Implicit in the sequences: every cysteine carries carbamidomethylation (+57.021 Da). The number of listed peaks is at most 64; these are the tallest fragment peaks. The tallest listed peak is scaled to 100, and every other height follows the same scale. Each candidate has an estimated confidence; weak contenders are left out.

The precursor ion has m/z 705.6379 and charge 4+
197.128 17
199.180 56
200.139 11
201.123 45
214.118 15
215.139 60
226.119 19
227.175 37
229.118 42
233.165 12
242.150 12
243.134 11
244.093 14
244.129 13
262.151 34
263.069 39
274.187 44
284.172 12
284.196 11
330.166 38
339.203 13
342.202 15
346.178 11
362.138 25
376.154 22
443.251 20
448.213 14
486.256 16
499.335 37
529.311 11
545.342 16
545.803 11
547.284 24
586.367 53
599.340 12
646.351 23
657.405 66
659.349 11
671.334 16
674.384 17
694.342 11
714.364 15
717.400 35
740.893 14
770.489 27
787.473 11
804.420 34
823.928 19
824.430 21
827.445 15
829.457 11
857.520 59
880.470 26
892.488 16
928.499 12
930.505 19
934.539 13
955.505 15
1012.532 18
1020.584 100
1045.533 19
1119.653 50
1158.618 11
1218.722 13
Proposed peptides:
1. TIDLIKEDLGQIDM[+15.9949]VVYSLASPVRK, 99%
Modified residues: oxidation on M14 | Cleavages seen: 13 of 24 | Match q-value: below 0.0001 | From protein: Enoyl-[acyl-carrier-protein] reductase [NADH] (fabV, B6EHQ2) | Measured neutral mass: 2818.522 Da
Fragment assignments: b2-H2O 197.128, b2 215.139, b3 330.166, int IDL 342.202, int M[+15.9949]VV 346.178, int DM[+15.9949]V 362.138, int IDM[+15.9949] 376.154, b4 443.251, int IKED 486.256, y4 499.335, y5 586.367, y6 657.405, y13(2+) 740.893, y7 770.489, y8 857.520, b8 928.499, y9 1020.584, y10 1119.653, y11 1218.722
Further peaks fit a co-eluting peptide: LIVNLQDYLDTGLFLDHK (3+), giving b2 227.175, y2 284.172, y5 659.349, y7 829.457, y8 930.505, y9 1045.533, y10 1158.618

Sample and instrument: Organism(s): Aliivibrio salmonicida LFI1238. The sample: strain: LFI1238; medium: minimal medium with 1% beta-chitin as sole carbon source; time: mid-exponential phase. The proteins underwent trypsin digestion. Fragmentation was carried out by HCD, with Q Exactive as the instrument.